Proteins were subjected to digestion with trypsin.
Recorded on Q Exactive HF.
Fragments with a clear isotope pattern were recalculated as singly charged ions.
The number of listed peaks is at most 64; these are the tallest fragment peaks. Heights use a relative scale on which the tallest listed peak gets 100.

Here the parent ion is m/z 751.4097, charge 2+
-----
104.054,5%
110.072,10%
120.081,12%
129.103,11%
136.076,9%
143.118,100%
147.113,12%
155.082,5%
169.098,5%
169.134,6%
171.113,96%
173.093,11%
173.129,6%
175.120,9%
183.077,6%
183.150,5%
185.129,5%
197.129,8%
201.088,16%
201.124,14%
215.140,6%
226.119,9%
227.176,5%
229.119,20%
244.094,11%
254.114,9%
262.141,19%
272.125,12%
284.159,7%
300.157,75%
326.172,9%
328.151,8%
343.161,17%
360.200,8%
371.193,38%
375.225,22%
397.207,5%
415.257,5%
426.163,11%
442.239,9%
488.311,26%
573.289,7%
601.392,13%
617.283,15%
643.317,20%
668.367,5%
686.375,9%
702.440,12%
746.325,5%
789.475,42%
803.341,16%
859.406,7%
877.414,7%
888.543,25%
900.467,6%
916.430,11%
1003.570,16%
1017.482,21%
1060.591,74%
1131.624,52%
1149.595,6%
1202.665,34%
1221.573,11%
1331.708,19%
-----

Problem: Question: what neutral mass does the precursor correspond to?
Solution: (m/z − 1.00728) × 2 = 1500.805 Da.

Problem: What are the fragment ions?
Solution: 147.113 y1; 262.141 y2; 375.225 y3; 488.311 y4; 601.392 y5; 702.440 y6; 789.475 y7; 888.543 y8; 1003.570 y9; 1060.591 y10; 1131.624 y11; 1202.665 y12; 1331.708 y13; 171.113 b2; 300.157 b3; 371.193 b4; 129.103 y1-H2O; 143.118 a2; 173.093 internal EA-CO; 183.077 internal EA-H2O; 197.129 internal TL-H2O; 201.088 internal EA; 201.124 internal VE-CO; 215.140 internal TL; 227.176 internal LL; 229.119 internal VE; 244.094 internal AGD; 254.114 internal EAA-H2O; 272.125 internal EAA; 343.161 internal AGDV; 415.257 internal STLL

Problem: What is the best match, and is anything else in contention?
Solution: AVEAAGDVSTLLLDK (near certain)